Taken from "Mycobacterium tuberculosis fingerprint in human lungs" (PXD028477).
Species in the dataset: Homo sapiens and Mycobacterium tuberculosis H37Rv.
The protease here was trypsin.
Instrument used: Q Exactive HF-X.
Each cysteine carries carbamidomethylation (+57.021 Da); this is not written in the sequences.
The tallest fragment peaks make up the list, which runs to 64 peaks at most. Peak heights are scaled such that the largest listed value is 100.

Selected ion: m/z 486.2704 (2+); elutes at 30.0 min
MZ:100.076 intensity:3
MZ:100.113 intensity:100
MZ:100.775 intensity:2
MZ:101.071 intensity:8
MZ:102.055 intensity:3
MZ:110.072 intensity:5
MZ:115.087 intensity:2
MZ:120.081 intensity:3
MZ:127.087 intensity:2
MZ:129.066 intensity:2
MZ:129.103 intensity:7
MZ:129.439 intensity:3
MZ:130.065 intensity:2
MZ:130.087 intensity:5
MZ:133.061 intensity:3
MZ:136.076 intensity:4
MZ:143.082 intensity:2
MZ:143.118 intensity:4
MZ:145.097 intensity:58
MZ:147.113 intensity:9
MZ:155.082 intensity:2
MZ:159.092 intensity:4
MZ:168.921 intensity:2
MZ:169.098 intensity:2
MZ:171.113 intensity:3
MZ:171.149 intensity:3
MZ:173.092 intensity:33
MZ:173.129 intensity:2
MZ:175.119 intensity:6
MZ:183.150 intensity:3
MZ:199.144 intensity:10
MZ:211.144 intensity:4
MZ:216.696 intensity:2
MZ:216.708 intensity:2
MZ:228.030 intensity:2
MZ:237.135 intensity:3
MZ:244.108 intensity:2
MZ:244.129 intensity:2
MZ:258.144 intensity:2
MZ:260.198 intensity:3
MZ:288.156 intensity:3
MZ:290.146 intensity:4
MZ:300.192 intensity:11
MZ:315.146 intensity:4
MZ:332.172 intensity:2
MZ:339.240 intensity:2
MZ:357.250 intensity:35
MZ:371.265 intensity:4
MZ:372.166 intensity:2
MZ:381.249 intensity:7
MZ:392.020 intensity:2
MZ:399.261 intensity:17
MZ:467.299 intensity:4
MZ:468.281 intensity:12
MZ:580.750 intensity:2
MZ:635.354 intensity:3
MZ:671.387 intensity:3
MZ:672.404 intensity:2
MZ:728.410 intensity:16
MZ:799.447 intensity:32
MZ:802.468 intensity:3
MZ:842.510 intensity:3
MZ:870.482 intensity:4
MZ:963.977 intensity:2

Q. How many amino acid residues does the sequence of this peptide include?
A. Residues: 9.

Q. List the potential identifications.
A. TAAGWQPLK (confident, 99%)

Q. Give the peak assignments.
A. a2 (145.097), y3 (357.250), b2 (173.092), y7 (799.447), y6 (728.410), y4-NH3 (468.281), y1 (147.113), Imm-Q (101.071), y1-H2O (129.103), y1-NH3 (130.087), WQ internal (315.146), Imm-W (159.092), PL internal (211.144), y8 (870.482), y4-H2O (467.299), PL-CO internal (183.150), y5 (671.387), y2 (260.198), AA internal (143.082), y3-H2O (339.240), AA-CO internal (115.087), AG internal (129.066), b3 (244.129), b2-H2O (155.082), GW internal (244.108), GWQ internal (372.166)